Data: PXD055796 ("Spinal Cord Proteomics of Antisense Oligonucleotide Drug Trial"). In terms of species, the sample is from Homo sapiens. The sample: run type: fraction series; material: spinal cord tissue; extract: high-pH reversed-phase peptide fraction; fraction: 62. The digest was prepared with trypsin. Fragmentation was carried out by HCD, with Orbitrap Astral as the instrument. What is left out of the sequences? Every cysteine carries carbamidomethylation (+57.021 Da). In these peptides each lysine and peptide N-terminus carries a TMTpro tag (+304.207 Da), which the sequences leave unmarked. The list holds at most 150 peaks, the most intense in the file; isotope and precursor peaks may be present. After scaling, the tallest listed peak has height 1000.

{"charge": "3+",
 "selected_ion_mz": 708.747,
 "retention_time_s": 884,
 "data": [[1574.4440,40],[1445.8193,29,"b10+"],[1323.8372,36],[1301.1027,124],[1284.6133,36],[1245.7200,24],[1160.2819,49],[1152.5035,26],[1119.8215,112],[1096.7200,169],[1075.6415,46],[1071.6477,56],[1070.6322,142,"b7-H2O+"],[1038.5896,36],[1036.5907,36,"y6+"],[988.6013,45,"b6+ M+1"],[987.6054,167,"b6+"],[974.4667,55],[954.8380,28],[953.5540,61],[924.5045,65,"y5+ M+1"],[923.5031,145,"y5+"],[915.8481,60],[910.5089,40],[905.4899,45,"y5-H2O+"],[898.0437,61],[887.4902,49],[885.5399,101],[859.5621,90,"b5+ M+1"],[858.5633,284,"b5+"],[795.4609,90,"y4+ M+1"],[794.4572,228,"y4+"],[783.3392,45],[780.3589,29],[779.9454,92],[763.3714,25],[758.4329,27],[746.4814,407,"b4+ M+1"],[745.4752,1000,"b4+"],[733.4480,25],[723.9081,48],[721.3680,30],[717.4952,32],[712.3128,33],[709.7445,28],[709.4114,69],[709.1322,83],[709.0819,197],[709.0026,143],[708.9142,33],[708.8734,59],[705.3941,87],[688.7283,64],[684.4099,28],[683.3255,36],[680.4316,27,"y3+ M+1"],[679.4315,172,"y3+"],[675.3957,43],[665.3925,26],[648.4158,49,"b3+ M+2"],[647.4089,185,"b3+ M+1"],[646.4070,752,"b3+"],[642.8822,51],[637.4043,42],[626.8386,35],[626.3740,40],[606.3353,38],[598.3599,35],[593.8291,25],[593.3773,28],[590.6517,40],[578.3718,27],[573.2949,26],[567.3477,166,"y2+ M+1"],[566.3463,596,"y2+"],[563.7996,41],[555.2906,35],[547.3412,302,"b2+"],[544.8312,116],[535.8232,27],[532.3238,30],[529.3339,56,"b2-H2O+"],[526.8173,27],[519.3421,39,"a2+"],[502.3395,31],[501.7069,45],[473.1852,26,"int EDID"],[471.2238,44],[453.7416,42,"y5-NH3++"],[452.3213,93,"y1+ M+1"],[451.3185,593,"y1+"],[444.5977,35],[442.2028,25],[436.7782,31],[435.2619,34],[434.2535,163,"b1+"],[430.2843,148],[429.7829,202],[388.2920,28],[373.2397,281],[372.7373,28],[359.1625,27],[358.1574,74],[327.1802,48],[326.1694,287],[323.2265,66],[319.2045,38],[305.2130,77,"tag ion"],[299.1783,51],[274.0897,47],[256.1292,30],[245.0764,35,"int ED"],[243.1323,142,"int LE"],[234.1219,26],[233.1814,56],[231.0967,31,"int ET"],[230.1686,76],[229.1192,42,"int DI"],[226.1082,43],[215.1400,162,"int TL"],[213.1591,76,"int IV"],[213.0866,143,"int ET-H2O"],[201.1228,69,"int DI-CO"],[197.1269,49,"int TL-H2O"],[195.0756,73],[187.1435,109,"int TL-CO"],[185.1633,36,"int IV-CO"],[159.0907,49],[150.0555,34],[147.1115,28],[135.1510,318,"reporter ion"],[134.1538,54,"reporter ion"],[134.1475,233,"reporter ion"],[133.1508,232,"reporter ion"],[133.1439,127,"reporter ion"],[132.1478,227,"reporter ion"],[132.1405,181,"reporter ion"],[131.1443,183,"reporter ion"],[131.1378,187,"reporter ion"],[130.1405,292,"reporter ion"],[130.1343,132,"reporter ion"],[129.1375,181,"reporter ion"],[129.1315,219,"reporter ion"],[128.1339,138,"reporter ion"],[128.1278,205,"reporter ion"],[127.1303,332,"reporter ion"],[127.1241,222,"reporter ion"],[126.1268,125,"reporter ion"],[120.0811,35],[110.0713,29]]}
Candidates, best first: {"EIVVLETLEDIDK": "99%"}
Mods: only the fixed ones | Theoretical neutral mass: 2123.2222 Da | Bond coverage: 12 of 12 | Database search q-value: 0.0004 | Protein's organism: Homo sapiens | Residues whose order the peaks leave open: none